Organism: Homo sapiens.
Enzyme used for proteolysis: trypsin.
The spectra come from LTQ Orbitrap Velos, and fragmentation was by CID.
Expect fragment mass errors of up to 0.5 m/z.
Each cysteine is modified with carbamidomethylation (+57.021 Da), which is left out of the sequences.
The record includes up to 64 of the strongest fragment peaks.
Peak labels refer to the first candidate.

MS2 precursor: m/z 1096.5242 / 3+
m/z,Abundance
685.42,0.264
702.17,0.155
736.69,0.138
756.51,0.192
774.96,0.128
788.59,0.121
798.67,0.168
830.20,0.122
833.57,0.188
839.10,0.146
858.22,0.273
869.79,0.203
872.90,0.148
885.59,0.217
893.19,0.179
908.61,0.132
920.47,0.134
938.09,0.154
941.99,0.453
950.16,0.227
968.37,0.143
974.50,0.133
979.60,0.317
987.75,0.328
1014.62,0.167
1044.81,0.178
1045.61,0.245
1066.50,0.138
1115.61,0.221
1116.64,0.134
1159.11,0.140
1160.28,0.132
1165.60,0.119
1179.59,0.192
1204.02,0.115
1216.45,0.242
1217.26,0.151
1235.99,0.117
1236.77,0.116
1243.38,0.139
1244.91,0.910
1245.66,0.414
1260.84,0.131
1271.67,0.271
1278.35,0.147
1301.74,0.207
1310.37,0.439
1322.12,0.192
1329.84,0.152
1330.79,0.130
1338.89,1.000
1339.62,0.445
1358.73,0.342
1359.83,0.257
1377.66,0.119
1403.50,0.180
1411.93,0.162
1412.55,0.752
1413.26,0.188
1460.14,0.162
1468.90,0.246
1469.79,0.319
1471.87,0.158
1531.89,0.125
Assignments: 908.61 [y7] | 979.60 [y8 +A] | 1165.60 [y10 +GQ[+0.9840]] | 869.79 [y15^2+] | 987.75 [y17^2+ +VH] | 1045.61 [y18^2+ +D] | 1216.45 [y21^2+ +NEV] | 1244.91 [y22^2+ +G] | 1310.37 [y23^2+ +M] | 1338.89 [y24^2+ +G] | 1412.55 [y25^2+ +F] | 774.96 [b13^2+] | 1179.59 [b10-H2O]
Proposed peptide: WYLFGMGNEVDVHAAFFHGQ[+0.9840]ALTNKNYR via the M+1 peak
Estimated probability: 50%
Could also be: WYLFGMGN[+0.9840]EVDVHAAFFHGQALTNKNYR via the M+1 peak (confidence 35%)
From protein: Ceruloplasmin (CP, P00450) | Protein's organism: Homo sapiens